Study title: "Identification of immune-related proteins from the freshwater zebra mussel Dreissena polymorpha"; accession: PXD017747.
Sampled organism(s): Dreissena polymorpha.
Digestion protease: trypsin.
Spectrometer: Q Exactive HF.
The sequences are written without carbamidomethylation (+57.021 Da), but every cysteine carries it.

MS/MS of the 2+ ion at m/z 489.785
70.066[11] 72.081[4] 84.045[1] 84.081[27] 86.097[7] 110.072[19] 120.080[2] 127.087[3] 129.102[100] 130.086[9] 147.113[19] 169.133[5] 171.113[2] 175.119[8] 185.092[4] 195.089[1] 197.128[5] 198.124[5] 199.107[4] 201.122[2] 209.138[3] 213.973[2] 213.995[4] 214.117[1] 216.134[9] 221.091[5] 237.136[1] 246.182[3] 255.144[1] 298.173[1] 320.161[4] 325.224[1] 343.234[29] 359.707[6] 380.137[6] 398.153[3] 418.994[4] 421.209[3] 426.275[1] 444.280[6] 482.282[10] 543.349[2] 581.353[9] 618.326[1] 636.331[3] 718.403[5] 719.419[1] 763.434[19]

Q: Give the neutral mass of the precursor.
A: By the relation M = (m/z − 1.00728) × 2, M is 977.555 Da.

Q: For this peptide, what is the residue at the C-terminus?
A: Lysine, i.e. K.

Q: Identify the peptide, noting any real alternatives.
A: SKGYVTPVK, probability 0.99

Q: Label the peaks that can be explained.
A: 147.113 y1, 246.182 y2, 343.234 y3, 444.280 y4, 543.349 y5, 763.434 y7, 216.134 b2, 636.331 b6, 129.102 y1-H2O, 130.086 y1-NH3, 325.224 y3-H2O, 426.275 y4-H2O, 198.124 b2-H2O, 199.107 b2-NH3, 255.144 b3-H2O, 618.326 b6-H2O, 320.161 internal GYV, 421.209 internal GYVT, 70.066 immonium P, 72.081 immonium V, 84.081 immonium K-NH3

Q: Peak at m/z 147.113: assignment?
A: m/z 147.113, ion y1, the last residue (K), charge 1+.